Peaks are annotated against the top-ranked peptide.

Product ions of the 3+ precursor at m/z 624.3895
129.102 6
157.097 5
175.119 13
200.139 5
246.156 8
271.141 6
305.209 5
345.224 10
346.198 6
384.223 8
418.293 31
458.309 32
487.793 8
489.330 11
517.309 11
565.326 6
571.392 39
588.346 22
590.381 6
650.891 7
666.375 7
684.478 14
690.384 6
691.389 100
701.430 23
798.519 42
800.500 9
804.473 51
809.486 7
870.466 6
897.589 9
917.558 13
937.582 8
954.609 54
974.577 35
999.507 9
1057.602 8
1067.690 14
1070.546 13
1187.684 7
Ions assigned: internal-GV-CO = 129.102; internal-GV = 157.097; y1 = 175.119; y2 = 246.156; internal-GVN = 271.141; y3 = 345.224; internal-LGVN = 384.223; b1 = 418.293; y4 = 458.309; b2 = 489.330; y5 = 571.392; y6 = 684.478; b4 = 691.389; y7 = 798.519; b5 = 804.473; y8 = 897.589; b6 = 917.558; y9-NH3 = 937.582; y9 = 954.609; b7 = 974.577; y10 = 1067.690; b9 = 1187.684
Likeliest peptide: [iTRAQ8plex]-LASDILGVNLILVAR, probability 99%
Calculated mass: 1870.1558 Da; Mass error: -4.9 ppm; Precursor neutral mass: 1870.147 Da

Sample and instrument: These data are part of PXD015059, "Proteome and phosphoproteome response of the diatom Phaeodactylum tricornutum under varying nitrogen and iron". Organism of origin: Phaeodactylum tricornutum. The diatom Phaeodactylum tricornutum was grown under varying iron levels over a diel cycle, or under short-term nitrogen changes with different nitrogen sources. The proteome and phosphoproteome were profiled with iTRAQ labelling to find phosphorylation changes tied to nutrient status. Conditions of this sample: material: cells. Proteins were proteolysed with trypsin. Run on LTQ Orbitrap Velos.